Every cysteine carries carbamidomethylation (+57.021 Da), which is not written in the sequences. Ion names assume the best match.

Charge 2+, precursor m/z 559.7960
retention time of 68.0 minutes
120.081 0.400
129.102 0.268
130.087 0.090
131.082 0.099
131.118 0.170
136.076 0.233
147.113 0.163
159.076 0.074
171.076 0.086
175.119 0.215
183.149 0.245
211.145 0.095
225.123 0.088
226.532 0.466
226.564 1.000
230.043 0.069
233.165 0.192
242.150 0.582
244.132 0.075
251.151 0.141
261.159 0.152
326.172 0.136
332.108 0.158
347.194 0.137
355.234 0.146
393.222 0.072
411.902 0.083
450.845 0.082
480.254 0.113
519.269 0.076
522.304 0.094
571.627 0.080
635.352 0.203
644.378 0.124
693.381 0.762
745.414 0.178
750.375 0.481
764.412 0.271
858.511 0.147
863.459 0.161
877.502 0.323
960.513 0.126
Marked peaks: 175.12 y1 | 393.22 y3 | 635.35 y5 | 750.38 y6 | 863.46 y7 | 960.51 y8 | 159.08 b2 | 131.08 a2 | 326.17 int(PLD) | 120.08 F immonium
Leading candidate: ASPLDIEAFR, 99%
Mods: none
Theoretical neutral mass: 1117.5768 Da
Precursor error: +0.6 ppm
Matched intensity: 22%
Order not fixed by the main ion series: A1-S2, I6-E7, A8-F9

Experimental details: The sample is from Fomitopsis pinicola. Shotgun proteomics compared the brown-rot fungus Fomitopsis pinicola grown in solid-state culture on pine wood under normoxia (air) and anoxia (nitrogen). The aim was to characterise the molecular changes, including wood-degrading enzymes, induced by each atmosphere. The proteins had been digested by trypsin. What were the spectra measured on? Orbitrap Exploris 480.